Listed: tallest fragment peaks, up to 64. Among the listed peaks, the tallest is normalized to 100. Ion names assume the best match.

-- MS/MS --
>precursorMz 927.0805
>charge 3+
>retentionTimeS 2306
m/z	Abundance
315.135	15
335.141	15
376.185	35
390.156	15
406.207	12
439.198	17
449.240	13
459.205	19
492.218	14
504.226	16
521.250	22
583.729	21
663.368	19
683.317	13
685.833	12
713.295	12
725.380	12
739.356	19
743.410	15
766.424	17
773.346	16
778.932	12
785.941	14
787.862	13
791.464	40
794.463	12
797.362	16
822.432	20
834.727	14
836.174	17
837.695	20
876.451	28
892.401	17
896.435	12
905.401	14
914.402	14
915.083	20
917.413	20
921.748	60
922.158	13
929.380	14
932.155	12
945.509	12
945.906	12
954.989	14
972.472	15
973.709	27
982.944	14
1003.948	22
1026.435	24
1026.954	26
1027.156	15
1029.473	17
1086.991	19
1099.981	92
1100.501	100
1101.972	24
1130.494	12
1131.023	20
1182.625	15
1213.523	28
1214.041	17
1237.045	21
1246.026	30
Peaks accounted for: {"y4": 406.207, "y7 +YGG": 683.317, "y10 +SSG": 914.402, "y23^2": 982.944, "y24^2 +S": 1026.435, "y25^2 +F": 1099.981, "b24^2": 1130.494, "y11-H2O^2": 492.218, "y17-NH3^2": 773.346, "b7-H2O": 797.362}
Rank 1: SSYSRFSSSGGGGGGGRFSSSSGYGGGSSR, probability 0.60; another sequence or form, probability 0.40

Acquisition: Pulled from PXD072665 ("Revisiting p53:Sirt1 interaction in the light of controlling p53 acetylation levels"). The sample originates from Homo sapiens. The sample: material: recombinant Sirt1; treatment: DSBU cross-linking; extract: AspN and trypsin digest. Proteolysis: trypsin.